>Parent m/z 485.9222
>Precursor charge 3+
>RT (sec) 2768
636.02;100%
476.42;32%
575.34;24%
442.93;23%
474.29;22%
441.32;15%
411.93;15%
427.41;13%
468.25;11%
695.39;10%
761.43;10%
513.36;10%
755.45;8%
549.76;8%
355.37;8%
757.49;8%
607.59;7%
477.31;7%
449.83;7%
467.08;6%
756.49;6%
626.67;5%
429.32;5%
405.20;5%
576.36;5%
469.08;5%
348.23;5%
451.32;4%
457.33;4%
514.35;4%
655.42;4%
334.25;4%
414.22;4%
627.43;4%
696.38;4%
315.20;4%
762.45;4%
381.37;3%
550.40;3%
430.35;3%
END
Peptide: GKGDLSHWVAMVR, probability 99%
Modified residues: none
Chemical formula: C64H102N20O17S
Theoretical neutral mass: 1454.7453 Da
Share of listed intensity explained: 56%
Cleavages seen: 7 of 12
Fragment ions:
- b7++, 348.23
- y6++, 381.37
- y3, 405.20
- b8++, 441.32
- y7++, 449.83
- y4, 476.42
- y4 M+1, 477.31
- y9++, 549.76
- y5, 575.34
- y5 M+1, 576.36
- y11++, 636.02
- b7, 695.39
- b7 M+1, 696.38
- y6, 761.43
- y6 M+1, 762.45

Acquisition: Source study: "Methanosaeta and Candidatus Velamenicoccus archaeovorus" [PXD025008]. Recorded for this sample: run type: fraction series; organism: Methanosaeta and Candidatus Velamenicoccus archaeovorus (enrichment culture); material: cells; medium: methanogenic medium with limonene as carbon source; extract: 10 000 S pellet (10kS cells); fraction: gel slice 10. Protein digestion was performed with trypsin. The instrument was LTQ Orbitrap Velos, and the fragmentation method was CID. The fragment scans are low resolution (about ±0.5 m/z).